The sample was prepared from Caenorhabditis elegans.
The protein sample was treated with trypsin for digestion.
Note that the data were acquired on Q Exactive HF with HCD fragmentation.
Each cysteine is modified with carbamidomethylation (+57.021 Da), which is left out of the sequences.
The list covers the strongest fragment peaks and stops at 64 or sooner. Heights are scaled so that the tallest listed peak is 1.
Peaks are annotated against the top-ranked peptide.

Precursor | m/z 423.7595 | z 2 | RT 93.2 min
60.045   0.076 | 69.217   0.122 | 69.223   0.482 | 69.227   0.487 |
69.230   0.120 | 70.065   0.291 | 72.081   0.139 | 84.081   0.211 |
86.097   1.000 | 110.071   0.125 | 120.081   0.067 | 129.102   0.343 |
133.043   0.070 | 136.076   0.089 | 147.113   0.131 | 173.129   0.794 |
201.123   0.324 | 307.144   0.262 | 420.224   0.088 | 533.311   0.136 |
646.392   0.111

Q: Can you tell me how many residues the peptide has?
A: Its length is 7 residues.

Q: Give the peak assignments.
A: 60.045 is a(1), 84.081 is imm K-17, 86.097 is imm L/I, 129.102 is y(1)-18, 133.043 is imm C(cam), 147.113 is y(1), 173.129 is a(2), 201.123 is b(2), 307.144 is y(2), 420.224 is y(3), 533.311 is y(4), 646.392 is y(5)

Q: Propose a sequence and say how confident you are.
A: SLILLCK
Match probability: 95%
Other possibilities: none in contention

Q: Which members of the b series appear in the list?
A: b2.

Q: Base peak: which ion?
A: The peak at m/z 86.097 comes from imm L/I, that is, the immonium ion of leucine or isoleucine.